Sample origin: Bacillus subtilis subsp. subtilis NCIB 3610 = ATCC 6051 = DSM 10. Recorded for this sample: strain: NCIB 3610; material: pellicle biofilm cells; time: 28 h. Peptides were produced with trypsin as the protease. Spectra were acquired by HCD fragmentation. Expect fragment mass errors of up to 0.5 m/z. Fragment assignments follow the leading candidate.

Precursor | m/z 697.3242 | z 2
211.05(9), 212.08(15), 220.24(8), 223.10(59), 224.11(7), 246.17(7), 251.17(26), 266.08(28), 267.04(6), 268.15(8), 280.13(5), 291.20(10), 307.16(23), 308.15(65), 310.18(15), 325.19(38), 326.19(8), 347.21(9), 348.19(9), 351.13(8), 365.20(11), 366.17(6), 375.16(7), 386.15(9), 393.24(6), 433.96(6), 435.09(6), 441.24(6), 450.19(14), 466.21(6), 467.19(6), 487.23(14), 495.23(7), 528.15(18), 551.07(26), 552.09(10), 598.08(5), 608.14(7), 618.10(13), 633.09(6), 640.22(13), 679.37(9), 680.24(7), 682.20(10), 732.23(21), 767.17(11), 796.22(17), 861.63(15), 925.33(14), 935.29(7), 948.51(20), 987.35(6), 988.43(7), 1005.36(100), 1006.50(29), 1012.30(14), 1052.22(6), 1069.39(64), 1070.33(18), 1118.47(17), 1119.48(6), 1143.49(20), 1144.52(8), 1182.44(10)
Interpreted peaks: a2 (223.10), b2 (251.17), y2 (310.18), b3-H2O (348.19), y3 (441.24), y8^2 (450.19), b4 (495.23), y4 (528.15), b7 (767.17), b9-H2O (935.29), y10 (1143.49), y10 iso1 (1144.52)
Rank 1: HIDEGTNVSMYK, near certain, 99%
PTMs: none | Precursor mass error: -0.4 ppm | Share of listed intensity explained: 20% | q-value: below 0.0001 | From protein: Putative hydro-lyase YcsI (ycsI, P42966) | Position in protein: 129-140 | Taxon: Bacillus subtilis | Precursor neutral mass: 1392.634 Da | Order not fixed by the main ion series: H1-I2, D3-E4, G5-N7, Y11-K12